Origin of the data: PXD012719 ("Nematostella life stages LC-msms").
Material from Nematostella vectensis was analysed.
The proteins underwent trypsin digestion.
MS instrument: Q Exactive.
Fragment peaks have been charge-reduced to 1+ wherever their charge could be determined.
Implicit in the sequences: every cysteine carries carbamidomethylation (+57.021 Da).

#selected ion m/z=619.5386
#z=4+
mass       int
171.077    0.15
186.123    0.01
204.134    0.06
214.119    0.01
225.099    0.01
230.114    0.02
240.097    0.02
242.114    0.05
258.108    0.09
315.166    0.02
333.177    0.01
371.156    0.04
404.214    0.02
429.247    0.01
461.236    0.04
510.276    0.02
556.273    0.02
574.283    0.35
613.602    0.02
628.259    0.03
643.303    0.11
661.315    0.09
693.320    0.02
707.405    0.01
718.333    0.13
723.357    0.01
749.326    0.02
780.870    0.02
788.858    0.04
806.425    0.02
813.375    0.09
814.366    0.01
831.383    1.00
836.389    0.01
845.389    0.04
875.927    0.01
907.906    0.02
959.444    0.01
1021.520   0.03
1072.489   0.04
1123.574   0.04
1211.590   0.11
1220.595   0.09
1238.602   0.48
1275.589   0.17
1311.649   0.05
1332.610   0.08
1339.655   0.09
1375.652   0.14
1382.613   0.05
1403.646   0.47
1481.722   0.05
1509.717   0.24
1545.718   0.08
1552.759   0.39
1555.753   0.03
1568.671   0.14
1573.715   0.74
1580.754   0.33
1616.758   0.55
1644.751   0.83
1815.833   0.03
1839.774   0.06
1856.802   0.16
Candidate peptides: {"GM[Oxidation]VGRP[Oxidation]GRP[Oxidation]GFDGAP[Oxidation]GAP[Oxidation]GSP[Oxidation]GAEGK": "medium, 65%"}
Precursor neutral mass: 2474.125 Da
Assigned peaks: {"internal P[Oxidation]G": 171.077, "y2-H2O": 186.123, "y2": 204.134, "internal P[Oxidation]GS-H2O": 240.097, "internal GAP[Oxidation]": 242.114, "internal P[Oxidation]GS": 258.108, "y3-H2O": 315.166, "y3": 333.177, "internal P[Oxidation]GSP[Oxidation]": 371.156, "y4": 404.214, "y5": 461.236, "y6-H2O": 556.273, "y6": 574.283, "y7-H2O": 643.303, "y7": 661.315, "b14-H2O^2": 693.320, "y8": 718.333, "y9-H2O": 813.375, "y9": 831.383, "b19^2": 907.906, "y11": 959.444, "y12": 1072.489, "b12-CH4SO": 1211.590, "b12": 1275.589, "b13": 1332.610, "b14-CH4SO": 1339.655, "a14": 1375.652, "b14": 1403.646, "b16-CH4SO": 1509.717, "a16": 1545.718, "b16": 1573.715, "b17-CH4SO": 1580.754, "a17": 1616.758, "b17": 1644.751}